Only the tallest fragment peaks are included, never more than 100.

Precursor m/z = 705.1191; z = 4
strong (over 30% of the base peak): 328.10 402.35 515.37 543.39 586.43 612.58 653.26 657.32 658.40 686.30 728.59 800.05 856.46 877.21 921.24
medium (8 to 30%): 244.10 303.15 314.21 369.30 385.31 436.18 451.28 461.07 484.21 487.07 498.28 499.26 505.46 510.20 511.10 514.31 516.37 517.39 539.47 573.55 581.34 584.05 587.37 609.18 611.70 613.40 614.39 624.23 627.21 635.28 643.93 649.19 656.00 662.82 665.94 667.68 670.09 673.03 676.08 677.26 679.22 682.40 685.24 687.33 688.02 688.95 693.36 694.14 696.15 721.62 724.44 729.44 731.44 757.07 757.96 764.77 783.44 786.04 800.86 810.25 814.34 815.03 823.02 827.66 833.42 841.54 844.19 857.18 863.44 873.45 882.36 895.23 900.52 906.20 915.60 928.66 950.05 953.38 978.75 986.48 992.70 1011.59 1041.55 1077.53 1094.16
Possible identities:
1) AGAQWLHVVDLDAAFGHGANTEIIRR - firm
Modified residues: none; Precursor error: +0.1 ppm; Explained intensity: 23%; Bonds covered: 13 of 25; Protein: 1-(5-phosphoribosyl)-5-[(5-phosphoribosylamino)methylideneamino] imidazole-4-carboxamide isomerase (hisA, U1FEH9); Position in protein: 89-114; Species: Cutibacterium granulosum; Order not shown by the fragments: A1-Q4, H7-V8, G16-H17, G18-T21, E22-R26
Fragment matches:
* 328.10 = b4
* 514.31 = b5
* 515.37 = y9²⁺
* 539.47 = b10²⁺ or y4-H2O
* 543.39 = y15³⁺
* 612.58 = y11²⁺
* 627.21 = b6
* 653.26 = b12²⁺
* 686.30 = y5
* 687.33 = y5 M+1
* 688.95 = b13²⁺
* 721.62 = y13²⁺
* 724.44 = b14²⁺
* 757.07 = y14²⁺
* 814.34 = y15²⁺
* 863.44 = b8
* 895.23 = b17²⁺
* 928.66 = y17²⁺
* 1077.53 = b10

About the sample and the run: The sample material stems from Cutibacterium granulosum DSM 20700. Digested with trypsin. Acquisition details: instrument Orbitrap Fusion Lumos, fragmentation CID. Low-resolution MS/MS; allow 0.5 m/z on fragment masses.